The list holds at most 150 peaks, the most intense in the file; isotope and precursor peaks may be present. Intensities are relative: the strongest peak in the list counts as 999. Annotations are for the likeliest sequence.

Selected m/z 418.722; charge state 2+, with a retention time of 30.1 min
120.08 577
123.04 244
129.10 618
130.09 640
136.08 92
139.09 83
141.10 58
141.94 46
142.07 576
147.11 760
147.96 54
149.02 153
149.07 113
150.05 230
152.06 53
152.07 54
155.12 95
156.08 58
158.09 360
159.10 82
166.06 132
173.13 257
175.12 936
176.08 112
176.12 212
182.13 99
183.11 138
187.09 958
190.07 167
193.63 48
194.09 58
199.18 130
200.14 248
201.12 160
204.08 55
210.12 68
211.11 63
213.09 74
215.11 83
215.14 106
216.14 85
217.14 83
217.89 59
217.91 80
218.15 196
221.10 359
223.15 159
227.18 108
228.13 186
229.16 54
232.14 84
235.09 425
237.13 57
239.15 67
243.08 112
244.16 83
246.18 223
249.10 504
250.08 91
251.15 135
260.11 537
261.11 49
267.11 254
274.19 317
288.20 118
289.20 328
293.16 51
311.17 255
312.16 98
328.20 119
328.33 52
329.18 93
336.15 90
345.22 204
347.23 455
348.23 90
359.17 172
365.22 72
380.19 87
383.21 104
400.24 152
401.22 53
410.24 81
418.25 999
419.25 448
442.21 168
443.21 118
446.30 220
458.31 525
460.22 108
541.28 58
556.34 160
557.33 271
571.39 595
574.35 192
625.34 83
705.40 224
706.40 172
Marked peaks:
y1 +K	147.11
y2 +V	246.18
y3 +T	347.23
y4 +V	446.30
y5 +Q	574.35
y6 +M	705.40
y1-H2O	129.10
y1-NH3	130.09
y2-NH3	229.16
y4-NH3++	215.14
y5-H2O	556.34
y5-NH3	557.33
a2	235.09
internal-QVT-H2O	311.17
internal-QVT	329.18
internal-MQV	359.17
internal-MQVT	460.22
y3 iso1	348.23
y6 iso1	706.40
Possible sequences:
1) MMQVTVK, 99%
Modifications: none; Backbone bonds with an ion: 6 of 6; Protein match: DNA gyrase subunit B (gyrB, B4F0U8); Protein positions: 762-768; Taxon: Proteus mirabilis; Neutral mass: 835.429 Da; Order not fixed by the main ion series: none

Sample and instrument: The study covers Candida albicans and Proteus mirabilis HI4320. The sample: strain: HI4320; medium: KBM cell culture medium; treatment: none (unconditioned medium); time: 5 h. enzyme=trypsin. Instrument for these spectra: Q Exactive HF.